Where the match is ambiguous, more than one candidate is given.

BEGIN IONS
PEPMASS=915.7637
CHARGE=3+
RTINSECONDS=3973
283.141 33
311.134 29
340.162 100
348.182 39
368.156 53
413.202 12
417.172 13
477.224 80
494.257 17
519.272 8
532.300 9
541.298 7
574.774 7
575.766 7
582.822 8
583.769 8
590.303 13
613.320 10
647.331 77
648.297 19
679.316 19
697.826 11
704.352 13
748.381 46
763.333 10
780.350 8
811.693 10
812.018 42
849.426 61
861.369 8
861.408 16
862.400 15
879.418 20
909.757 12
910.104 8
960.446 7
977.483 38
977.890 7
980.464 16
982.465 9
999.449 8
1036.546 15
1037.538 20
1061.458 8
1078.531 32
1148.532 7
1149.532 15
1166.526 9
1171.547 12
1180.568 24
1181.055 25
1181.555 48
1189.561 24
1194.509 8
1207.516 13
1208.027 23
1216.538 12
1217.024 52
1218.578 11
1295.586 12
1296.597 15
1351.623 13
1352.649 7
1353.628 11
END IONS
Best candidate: (cam)-YFPDVTVTWEVDGTTQTTGIENSK (confidence 0.60) / YFPD(cam)VTVTWEVDGTTQTTGIENSK (confidence 0.10)
Precursor neutral mass: 2744.269 Da
Assignments for the leading candidate:
340.162 a2
477.224 y4
647.331 y6
849.426 y8
368.156 b2
1181.555 y22-NH3++ 13C
748.381 y7
348.182 y3
977.483 y9
1078.531 y10
1181.055 y22-NH3++
1180.568 y22-H2O++
1189.561 y22++
879.418 b7
861.408 b7-H2O
980.464 b8
1296.597 b10 13C
1351.623 y13
417.172 internal-TWE
413.202 internal-PDVT
909.757 parent-H2O+++
1295.586 b10
1218.578 y12-H2O
780.350 b6
1148.532 b9-H2O

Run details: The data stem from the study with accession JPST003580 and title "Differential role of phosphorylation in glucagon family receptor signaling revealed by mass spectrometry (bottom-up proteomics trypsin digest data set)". The sample material stems from Homo sapiens. FreeStyle 293-F lysates; anti-FLAG (or streptavidin) enrichment on AssayMap Bravo; reduction, alkylation, trypsin/Lys-C digest; nanoElute C18 80 min gradient on timsTOF Pro, DDA-PASEF and DIA-PASEF; Mascot search and Skyline quantification. Conditions of this sample: strain: FreeStyle 293-F; material: cells; treatment: vehicle (DMSO); time: 10 min. Proteins were cut into peptides with trypsin.